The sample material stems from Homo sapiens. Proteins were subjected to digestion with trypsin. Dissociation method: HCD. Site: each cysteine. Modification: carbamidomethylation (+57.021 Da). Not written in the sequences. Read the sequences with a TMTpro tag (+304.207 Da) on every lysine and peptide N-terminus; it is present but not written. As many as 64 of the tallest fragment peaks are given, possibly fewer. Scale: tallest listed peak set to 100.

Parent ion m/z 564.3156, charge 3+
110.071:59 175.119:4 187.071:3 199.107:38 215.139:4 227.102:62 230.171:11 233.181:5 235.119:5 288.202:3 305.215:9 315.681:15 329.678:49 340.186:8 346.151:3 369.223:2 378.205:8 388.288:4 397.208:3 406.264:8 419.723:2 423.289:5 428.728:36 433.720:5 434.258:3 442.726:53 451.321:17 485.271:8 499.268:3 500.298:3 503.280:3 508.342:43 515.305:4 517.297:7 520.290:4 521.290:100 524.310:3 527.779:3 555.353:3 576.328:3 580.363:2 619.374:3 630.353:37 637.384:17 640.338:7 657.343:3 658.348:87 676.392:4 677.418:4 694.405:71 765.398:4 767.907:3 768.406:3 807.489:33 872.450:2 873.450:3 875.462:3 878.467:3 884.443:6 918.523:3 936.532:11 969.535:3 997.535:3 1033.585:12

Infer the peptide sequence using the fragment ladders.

Precursor: m/z 564.3156; charge: 3+; neutral mass: 1689.925 Da.

y series from the C-terminal end, starting value H2O + H+ (19.018):
y1 451.321: +432.303 = K(+304.21)
y2 508.342: +57.021 = G
y3 637.384: +129.042 = E
y4 694.405: +57.021 = G
y5 807.489: +113.084 = L/I
y6 936.532: +129.043 = E
y7 1033.585: +97.053 = P
From the last y ion to the intact peptide (MH+): 657.35 = an open gap

b fragments, read from the N-terminus, starting with one proton (1.007):
b1 406.264: +405.257 = T with the terminal +304.21
b2 521.290: +115.026 = D
b3 658.348: +137.058 = H
b5 884.443: +226.095 = perhaps E + P (order unknown)
b6 997.535: +113.092 = L/I

Peptide match TDHPEIGEGK; calc. mass 1689.918 Da. The steps do not tell L from I, so the letters chosen there are not shown by the ladders.

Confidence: 99%
Fragment annotation:
110.071: H immonium
187.071: GE internal
199.107: PE-CO internal
227.102: PE internal
235.119: HP internal
305.215: intact tag
329.678: b3^2
340.186: PEI internal
378.205: b4^2
397.208: PEIG internal
406.264: b1
433.720: b5-H2O^2
442.726: b5^2
451.321: y1
499.268: b6^2
503.280: b2-H2O
508.342: y2
517.297: y7^2
521.290: b2
527.779: b7^2
619.374: y3-H2O
630.353: a3
637.384: y3
640.338: b3-H2O
658.348: b3
676.392: y4-H2O
694.405: y4
807.489: y5
884.443: b5
918.523: y6-H2O
936.532: y6
969.535: a6
997.535: b6
1033.585: y7